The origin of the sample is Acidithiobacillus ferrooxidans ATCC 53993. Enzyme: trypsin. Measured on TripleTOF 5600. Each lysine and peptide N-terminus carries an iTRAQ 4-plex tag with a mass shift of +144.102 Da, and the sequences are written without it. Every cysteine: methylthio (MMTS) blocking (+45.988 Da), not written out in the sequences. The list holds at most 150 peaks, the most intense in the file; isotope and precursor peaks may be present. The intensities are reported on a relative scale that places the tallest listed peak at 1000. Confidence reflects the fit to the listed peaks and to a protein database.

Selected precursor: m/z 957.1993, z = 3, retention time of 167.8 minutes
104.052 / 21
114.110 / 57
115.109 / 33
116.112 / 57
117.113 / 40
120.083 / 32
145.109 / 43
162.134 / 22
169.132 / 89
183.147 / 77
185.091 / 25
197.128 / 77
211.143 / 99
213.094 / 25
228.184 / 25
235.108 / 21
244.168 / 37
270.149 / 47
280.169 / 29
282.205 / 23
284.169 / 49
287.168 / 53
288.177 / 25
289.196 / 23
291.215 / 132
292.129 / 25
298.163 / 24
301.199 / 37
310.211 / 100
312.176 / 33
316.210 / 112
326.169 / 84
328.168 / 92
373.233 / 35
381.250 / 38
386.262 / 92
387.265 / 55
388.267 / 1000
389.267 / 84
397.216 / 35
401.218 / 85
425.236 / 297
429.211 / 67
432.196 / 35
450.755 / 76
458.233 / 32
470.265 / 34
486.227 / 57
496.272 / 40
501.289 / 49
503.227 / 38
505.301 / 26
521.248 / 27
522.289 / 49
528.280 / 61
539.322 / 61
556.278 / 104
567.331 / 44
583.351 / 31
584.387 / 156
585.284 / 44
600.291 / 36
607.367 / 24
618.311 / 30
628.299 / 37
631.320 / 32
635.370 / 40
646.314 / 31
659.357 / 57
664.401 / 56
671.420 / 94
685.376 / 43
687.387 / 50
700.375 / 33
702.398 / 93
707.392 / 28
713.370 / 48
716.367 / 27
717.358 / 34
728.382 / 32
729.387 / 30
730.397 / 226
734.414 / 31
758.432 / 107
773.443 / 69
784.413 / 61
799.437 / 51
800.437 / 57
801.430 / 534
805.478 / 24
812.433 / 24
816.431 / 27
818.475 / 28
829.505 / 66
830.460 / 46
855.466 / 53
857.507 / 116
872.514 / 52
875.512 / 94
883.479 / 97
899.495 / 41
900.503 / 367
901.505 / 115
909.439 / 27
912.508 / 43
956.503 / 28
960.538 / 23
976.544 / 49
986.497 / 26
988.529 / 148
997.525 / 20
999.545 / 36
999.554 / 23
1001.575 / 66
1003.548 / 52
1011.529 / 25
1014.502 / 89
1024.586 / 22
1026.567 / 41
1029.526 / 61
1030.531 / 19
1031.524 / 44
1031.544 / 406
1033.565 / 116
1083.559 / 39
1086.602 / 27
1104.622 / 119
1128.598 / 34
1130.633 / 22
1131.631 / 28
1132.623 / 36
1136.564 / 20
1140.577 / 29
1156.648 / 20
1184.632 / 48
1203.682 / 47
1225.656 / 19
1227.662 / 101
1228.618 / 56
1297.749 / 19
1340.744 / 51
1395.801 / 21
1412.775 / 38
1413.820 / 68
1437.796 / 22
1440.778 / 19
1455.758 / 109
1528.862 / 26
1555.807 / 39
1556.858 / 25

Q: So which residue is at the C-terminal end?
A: Lysine [K].

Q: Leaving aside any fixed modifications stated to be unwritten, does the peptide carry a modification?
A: Yes. Modification(s): oxidation on M7.

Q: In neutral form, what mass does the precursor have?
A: Take the m/z, subtract 1.00728, multiply what remains by 3, and you get 2868.576 Da.

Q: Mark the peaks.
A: [(291.215, "y1 +K"), (388.267, "y2 +P"), (244.168, "y3++ +V"), (584.387, "y4 +P"), (671.420, "y5 +S"), (818.475, "y6 +F"), (875.512, "y7 +G"), (976.544, "y8 +T"), (1033.565, "y9 +G"), (1104.622, "y10 +A"), (1203.682, "y11 +V"), (1413.820, "y13 +PI"), (1184.632, "b10"), (1026.567, "b18++"), (857.507, "y7-H2O"), (1086.602, "y10-H2O"), (1395.801, "y13-H2O"), (292.129, "int GFS"), (310.211, "int PIV"), (381.250, "int PIVA"), (104.052, "imm M"), (120.083, "imm F"), (145.109, "whole tag"), (114.110, "tag reporter"), (115.109, "tag reporter"), (116.112, "tag reporter"), (117.113, "tag reporter"), (389.267, "y2 isotope")]

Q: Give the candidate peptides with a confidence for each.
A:
1. GPPFAVM(+15.99)PNIKPIVAGTGFSPVPK (confidence 98%)

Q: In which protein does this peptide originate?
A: Rusticyanin (rus, P23742), residues 93 to 116; the same sequence is also encoded elsewhere (other genes: 1).

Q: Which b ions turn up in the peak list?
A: b10 and b18.